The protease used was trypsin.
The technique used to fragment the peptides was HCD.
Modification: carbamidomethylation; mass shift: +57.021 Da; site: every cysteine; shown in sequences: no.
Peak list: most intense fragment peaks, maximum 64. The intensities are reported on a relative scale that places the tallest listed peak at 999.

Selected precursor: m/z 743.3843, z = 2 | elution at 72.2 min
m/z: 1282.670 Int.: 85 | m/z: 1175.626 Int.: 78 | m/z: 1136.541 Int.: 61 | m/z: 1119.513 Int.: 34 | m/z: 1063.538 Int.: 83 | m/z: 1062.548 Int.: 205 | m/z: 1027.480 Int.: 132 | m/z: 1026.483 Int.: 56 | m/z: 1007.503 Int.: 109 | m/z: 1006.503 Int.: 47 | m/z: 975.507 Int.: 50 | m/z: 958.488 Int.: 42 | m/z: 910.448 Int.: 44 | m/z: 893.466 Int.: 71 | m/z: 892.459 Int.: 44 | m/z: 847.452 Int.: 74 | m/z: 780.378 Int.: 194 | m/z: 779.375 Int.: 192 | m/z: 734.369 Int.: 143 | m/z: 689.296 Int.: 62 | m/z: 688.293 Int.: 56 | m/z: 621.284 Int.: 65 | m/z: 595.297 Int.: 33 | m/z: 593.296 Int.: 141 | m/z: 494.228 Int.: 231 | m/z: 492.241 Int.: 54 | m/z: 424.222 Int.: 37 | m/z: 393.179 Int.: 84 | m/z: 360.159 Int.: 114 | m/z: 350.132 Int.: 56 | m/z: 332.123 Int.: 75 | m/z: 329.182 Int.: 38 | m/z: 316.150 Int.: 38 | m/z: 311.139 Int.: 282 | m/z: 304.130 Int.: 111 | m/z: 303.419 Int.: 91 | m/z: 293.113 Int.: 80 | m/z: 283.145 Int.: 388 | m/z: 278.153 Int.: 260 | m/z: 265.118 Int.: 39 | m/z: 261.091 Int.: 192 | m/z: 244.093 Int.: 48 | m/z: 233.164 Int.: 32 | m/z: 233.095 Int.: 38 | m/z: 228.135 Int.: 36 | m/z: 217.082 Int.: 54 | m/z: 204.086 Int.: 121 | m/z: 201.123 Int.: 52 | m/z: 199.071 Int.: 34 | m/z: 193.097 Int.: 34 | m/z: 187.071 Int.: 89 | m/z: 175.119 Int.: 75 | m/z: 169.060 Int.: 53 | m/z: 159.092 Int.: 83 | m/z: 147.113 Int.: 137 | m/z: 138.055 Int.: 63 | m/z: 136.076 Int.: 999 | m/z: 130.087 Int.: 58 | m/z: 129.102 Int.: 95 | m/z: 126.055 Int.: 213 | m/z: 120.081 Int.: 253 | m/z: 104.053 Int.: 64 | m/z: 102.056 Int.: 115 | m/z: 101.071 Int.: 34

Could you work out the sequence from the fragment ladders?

The neutral mass calculated from the precursor m/z 743.3843 and charge 2+ is 1484.754 Da.

In the y series, reading runs from the C-terminus and begins at water plus a proton (19.018):
y1 175.119: +156.101 = R
y 492.241: +317.122 = possibly M + W (order not shown)
y 621.284: +129.043 = E
y 734.369: +113.085 = L/I
y 847.452: +113.083 = L/I
y 975.507: +128.055 = Q
y 1062.548: +87.041 = S
y 1175.626: +113.078 = L/I
From the final y ion to the whole peptide (MH+): 310.14 = possibly F + Y (order not shown)

With a proton (1.007) as the starting point, the b ladder from the N-terminus reads:
b2 311.139: +310.132 = possibly F + Y (order not shown)
b3 424.222: +113.083 = L/I

Together the steps give {310.132}LSQLLE{317.122}R, with each open stretch written as its mass. L is written for L/I.

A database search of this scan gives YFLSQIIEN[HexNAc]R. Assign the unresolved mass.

YF accounts for the 310.132 gap (calc. 310.132).
N[HexNAc] accounts for the 317.122 gap (calc. 317.122).
Total: 1484.751 Da calculated, 1484.754 Da from the precursor.

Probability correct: 90%
Fragment ions: 136.076 immonium Y, 283.145 a(2), 311.139 b(2), 120.081 immonium F, 1062.548 y(7), 734.369 y(4), 102.056 immonium E, 1175.626 y(8), 175.119 y(1), 847.452 y(5), 621.284 y(3), 492.241 y(2), 975.507 y(6), 958.488 y(6)-NH3, 329.182 int(LSQ), 424.222 b(3), 101.071 immonium Q